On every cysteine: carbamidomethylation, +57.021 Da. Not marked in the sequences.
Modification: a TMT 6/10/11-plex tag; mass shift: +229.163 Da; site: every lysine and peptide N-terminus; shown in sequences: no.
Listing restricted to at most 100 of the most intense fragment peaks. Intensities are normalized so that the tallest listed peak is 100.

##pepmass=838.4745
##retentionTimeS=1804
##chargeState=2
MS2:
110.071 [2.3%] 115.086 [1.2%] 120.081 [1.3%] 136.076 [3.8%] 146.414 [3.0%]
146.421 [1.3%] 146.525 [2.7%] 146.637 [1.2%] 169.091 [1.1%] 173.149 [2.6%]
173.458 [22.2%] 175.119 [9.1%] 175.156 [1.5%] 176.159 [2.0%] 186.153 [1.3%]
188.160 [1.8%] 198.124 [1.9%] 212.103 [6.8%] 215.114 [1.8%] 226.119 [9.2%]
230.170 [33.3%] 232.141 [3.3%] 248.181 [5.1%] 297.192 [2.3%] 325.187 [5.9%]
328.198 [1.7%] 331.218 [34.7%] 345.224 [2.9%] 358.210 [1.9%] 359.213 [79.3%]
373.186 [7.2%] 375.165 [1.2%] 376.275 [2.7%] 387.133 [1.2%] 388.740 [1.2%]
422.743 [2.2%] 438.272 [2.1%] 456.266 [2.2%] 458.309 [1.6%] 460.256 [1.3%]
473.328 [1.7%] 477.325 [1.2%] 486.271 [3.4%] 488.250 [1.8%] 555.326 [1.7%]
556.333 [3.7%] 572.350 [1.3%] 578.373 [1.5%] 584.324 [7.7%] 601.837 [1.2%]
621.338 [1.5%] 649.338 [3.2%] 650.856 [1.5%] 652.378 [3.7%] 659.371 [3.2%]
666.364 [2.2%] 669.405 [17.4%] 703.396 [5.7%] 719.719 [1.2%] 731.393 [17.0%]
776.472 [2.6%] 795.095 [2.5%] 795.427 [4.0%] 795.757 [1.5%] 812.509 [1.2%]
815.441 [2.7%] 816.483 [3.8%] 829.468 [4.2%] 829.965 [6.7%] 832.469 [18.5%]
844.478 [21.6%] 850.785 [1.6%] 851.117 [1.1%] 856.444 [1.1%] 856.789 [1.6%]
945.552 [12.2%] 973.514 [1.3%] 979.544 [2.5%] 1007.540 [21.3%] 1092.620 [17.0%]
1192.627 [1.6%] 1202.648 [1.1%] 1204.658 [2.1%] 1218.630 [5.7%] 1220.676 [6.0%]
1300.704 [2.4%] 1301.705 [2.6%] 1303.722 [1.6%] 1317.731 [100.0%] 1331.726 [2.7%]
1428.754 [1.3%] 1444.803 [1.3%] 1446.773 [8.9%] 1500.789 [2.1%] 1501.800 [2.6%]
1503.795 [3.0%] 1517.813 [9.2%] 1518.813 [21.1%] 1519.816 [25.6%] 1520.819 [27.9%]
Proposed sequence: EPQFIYPNIIGR - 99%
PTMs: only the fixed ones; Molecular formula: C76[13C]4H123N18[15N]O20; Matched intensity: 72%; Backbone bonds with an ion: 11 of 11; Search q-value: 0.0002; Taxon: Homo sapiens
Annotated peaks:
175.119: y(1)
232.141: y(2)
345.224: y(3)
458.309: y(4)
572.350: y(5)
669.405: y(6)
832.469: y(7)
945.552: y(8)
1092.620: y(9)
1220.676: y(10)
1317.731: y(11)
659.371: y(11) 2+
359.213: b(1)
456.266: b(2)
584.324: b(3)
731.393: b(4)
844.478: b(5)
1007.540: b(6)
1218.630: b(8)
1331.726: b(9)
1444.803: b(10)
215.114: y(2)-NH3
328.198: y(3)-NH3
555.326: y(5)-NH3
652.378: y(6)-NH3
815.441: y(7)-NH3
1300.704: y(11)-NH3
650.856: y(11)-NH3 2+
331.218: a(1)
556.333: a(3)
703.396: a(4)
816.483: a(5)
979.544: a(6)
1303.722: a(9)
829.468: prec-H2O 2+
829.965: prec-NH3 2+
198.124: internal PQ-CO
212.103: internal PN
226.119: internal PQ
325.187: internal PNI
373.186: internal PQF
375.165: internal YPN
438.272: internal PNII
486.271: internal PQFI
488.250: internal IYPN
649.338: internal PQFIY
120.081: immonium F
136.076: immonium Y
230.170: intact tag
1301.705: y(11)-NH3 iso1

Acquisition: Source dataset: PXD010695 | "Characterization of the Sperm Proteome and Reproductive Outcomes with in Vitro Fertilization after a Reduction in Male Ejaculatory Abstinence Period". The biological source of the sample is Homo sapiens. Recorded for this sample: material: sperm from semen; clinical group: normal. Digestion: trypsin. Precursors were fragmented using HCD; instrument: Orbitrap Fusion.